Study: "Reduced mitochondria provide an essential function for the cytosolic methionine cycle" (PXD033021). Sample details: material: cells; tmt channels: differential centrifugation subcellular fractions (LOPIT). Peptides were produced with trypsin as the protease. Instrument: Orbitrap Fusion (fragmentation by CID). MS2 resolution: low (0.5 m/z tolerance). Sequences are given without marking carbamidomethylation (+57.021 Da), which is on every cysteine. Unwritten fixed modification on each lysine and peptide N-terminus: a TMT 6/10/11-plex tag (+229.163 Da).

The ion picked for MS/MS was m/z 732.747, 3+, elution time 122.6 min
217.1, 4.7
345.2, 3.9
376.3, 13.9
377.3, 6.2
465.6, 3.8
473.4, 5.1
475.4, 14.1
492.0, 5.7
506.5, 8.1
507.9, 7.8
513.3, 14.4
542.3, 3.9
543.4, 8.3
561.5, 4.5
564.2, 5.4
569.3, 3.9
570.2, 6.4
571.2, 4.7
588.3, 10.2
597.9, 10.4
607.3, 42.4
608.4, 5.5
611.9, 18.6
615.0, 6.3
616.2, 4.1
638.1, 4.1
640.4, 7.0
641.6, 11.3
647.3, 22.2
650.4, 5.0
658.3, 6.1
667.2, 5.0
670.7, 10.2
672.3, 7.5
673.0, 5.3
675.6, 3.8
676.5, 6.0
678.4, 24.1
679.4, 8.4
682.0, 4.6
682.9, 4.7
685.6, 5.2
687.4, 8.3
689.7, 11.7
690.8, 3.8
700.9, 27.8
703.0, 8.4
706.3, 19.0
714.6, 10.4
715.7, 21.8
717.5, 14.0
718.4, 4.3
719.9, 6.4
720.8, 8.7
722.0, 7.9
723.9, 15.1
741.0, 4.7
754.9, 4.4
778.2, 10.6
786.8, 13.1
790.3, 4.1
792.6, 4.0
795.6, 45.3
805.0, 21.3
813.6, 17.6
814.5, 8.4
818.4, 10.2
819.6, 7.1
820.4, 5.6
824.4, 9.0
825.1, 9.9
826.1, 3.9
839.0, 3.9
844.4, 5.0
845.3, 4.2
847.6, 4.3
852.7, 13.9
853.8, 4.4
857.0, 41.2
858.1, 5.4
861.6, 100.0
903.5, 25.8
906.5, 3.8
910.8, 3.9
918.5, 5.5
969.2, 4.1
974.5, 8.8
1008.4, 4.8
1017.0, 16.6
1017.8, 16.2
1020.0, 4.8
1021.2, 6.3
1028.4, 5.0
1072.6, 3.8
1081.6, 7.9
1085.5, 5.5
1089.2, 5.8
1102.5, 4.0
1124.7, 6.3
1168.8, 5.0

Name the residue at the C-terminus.
K (lysine).

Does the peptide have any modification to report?
No reportable modification.

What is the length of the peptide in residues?
Length: 15 residues.

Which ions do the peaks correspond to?
y(1) +K 376.3, y(2) +V 475.4, y(3) +I 588.3, y(4) +E 717.5, y(5) +W 903.5, y(6) +A 974.5, y(8) +GH 1168.8, y(9)²⁺ +L 641.6, y(12)²⁺ +PNP 795.6, b(3) +YVD 607.3, b(5) +PN 818.4, b(8) +PLG 1085.5, b(8)²⁺ 543.4, b(9)²⁺ +H 611.9, b(10)²⁺ +A 647.3, b(12)²⁺ +WE 805.0, b(13)²⁺ +I 861.6, b(13)-H2O²⁺ or y(13)²⁺ 852.7, b(3) 13C 608.4, y(4) 13C 718.4

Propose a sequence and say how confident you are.
  YVDPNPLGHAWEIVK - confident

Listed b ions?
b3, b5, b8, b9, b10, b12 and b13.

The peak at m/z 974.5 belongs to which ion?
Peak m/z 974.5 -> y(6): the last 6 residues (AWEIVK), charge 1+.

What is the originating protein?
Translation machinery-associated protein 16 (PAPYR_2079, A0ABQ8URM7), residues 150 to 164.